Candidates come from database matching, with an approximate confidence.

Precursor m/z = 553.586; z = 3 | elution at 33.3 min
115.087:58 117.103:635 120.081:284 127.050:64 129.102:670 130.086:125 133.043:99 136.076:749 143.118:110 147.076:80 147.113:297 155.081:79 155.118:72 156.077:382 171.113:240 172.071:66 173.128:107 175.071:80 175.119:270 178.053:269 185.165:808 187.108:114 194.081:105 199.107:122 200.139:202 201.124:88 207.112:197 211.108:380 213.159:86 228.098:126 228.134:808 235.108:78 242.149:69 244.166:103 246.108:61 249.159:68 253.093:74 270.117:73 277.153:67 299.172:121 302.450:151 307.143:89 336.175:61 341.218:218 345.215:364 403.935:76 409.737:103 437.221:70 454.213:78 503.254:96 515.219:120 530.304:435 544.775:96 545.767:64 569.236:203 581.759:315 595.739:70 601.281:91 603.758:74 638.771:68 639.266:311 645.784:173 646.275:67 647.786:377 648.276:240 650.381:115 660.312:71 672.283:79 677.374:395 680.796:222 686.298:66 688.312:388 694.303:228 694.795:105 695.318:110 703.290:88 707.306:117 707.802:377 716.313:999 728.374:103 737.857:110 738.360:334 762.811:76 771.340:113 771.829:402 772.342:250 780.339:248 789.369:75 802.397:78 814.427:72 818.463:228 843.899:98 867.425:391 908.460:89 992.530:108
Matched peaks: none
Shortlist: unassigned

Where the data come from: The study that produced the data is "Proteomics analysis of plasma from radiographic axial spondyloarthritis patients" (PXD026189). Taxonomy: Homo sapiens. Recorded for this sample: material: depleted plasma; treatment: adalimumab; clinical group: axial spondyloarthritis, non-responder. Digestion of the proteins employed trypsin. What were the spectra measured on? Q Exactive HF.